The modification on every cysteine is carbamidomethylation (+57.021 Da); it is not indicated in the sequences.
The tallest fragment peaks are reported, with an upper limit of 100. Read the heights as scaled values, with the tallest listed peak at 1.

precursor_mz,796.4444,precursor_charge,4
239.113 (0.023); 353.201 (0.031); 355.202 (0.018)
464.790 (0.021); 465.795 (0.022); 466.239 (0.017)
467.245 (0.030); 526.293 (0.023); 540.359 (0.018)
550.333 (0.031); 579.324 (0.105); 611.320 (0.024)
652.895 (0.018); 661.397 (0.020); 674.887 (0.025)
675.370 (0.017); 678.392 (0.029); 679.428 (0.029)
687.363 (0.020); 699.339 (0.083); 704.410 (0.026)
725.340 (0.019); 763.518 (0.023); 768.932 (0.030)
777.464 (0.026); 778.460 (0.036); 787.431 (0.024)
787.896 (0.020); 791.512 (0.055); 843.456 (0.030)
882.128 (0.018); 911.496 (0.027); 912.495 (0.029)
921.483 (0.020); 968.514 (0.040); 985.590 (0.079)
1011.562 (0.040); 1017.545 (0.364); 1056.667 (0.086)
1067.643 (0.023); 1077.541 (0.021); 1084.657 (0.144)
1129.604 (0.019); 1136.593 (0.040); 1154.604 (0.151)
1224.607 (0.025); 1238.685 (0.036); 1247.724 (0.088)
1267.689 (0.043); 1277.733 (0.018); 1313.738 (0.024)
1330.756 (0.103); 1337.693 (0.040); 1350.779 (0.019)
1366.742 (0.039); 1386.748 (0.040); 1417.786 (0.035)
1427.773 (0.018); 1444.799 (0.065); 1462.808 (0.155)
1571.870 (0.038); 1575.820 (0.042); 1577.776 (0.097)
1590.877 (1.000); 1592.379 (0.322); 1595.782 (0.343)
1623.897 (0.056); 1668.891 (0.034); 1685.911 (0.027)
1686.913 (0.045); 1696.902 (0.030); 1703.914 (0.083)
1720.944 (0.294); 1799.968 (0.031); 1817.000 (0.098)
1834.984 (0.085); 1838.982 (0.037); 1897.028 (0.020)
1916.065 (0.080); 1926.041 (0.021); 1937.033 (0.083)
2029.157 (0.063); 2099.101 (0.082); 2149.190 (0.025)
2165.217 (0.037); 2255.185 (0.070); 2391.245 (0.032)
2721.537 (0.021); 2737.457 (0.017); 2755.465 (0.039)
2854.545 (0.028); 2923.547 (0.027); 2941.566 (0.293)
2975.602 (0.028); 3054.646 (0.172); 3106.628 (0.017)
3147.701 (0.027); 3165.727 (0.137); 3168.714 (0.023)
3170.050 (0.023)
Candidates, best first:
1) KLSVLHIHGVYTNPSGIVLHPAGYQNVLR (prob. 99%)
Molecular formula: C146H232N42O38 | Calculated monoisotopic mass: 3181.7513 Da | Mass error: -0.9 ppm | Matched intensity: 48% | Bonds covered: 18 of 28 | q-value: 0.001 | Source protein: Protein FAM118B (Fam118b, Q8C569) | Protein positions: 199-227 | Order not fixed by the main ion series: L5-I7, P21-R29
Peak annotations:
- b8(2+), 464.790
- b6-NH3, 661.397
- b12(2+), 674.887
- y12-NH3(2+), 675.370
- a7, 763.518
- y14(2+), 768.932
- b7, 791.512
- b16-H2O(2+), 843.456
- y18(2+), 968.514
- b9, 985.590
- y9, 1017.545
- a10, 1056.667
- b10-NH3, 1067.643
- b10, 1084.657
- y10, 1154.604
- b11, 1247.724
- y11, 1267.689
- b12-H2O, 1330.756
- y12, 1366.742
- y26(2+), 1427.773
- b13-H2O, 1444.799
- b13, 1462.808
- y15, 1623.897
- b16-H2O, 1685.911
- b16-H2O isotope, 1686.913
- b16, 1703.914
- y16, 1720.944
- b17-NH3, 1799.968
- b17, 1817.000
- y17, 1834.984
- b18, 1916.065
- b19, 2029.157
- y19, 2099.101
- b20-NH3, 2149.190
- y21, 2255.185
- y25-H2O, 2737.457
- y25, 2755.465
- y26, 2854.545
- y27-H2O, 2923.547
- y27, 2941.566
- y28, 3054.646

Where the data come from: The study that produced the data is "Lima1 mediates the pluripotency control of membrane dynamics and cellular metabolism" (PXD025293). The biological material was derived from Mus musculus. The sample: treatment: proximity-dependent biotinylation of Lima1 interactors; extract: anti-biotin antibody enrichment of biotinylated peptides. Proteolysis: trypsin. Acquisition instrument: timsTOF Pro. Where isotope peaks gave a fragment's charge, it was converted to its singly charged m/z.